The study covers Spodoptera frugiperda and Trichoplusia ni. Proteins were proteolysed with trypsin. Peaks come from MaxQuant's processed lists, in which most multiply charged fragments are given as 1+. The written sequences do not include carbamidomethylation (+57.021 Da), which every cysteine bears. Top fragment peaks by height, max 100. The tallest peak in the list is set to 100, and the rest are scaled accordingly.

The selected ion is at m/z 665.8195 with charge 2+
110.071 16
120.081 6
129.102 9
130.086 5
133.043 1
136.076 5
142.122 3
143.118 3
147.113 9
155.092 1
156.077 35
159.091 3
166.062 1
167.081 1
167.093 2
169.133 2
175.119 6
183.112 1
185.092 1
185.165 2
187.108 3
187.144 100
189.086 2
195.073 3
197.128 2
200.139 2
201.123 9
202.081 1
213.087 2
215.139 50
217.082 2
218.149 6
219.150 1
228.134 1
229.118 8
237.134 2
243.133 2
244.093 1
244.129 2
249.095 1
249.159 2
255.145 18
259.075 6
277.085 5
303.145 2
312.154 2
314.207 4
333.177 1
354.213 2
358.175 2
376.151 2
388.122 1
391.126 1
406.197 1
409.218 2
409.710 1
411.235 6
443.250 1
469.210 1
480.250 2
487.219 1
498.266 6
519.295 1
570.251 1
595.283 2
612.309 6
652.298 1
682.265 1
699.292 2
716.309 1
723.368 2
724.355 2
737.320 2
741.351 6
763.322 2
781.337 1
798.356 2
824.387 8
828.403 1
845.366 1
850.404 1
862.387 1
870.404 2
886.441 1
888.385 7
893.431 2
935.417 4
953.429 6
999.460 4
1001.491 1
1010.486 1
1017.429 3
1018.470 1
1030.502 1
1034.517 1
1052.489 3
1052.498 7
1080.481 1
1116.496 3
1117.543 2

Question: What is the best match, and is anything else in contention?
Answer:
1. TIVEM(ox)ENSGVVH, very high

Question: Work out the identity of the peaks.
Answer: 156.077 [y1] | 255.145 [y2] | 354.213 [y3] | 411.235 [y4] | 498.266 [y5] | 612.309 [y6] | 741.351 [y7] | 888.385 [y8] | 1017.429 [y9] | 1116.496 [y10] | 215.139 [b2] | 314.207 [b3] | 443.250 [b4] | 237.134 [y2-H2O] | 595.283 [y6-NH3] | 824.387 [y8-CH4SO] | 953.429 [y9-CH4SO] | 1052.498 [y10-CH4SO] | 197.128 [b2-H2O] | 187.144 [a2] | 201.123 [int VE-CO] | 202.081 [int NS] | 229.118 [int VE] | 244.093 [int EN] | 244.129 [int SGV] | 259.075 [int EM(ox)-H2O] | 277.085 [int EM(ox)] | 376.151 [int VEM(ox)] | 391.126 [int M(ox)EN] | 110.071 [imm(H)]

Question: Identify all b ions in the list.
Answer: b2, b3 and b4.

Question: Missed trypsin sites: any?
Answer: No.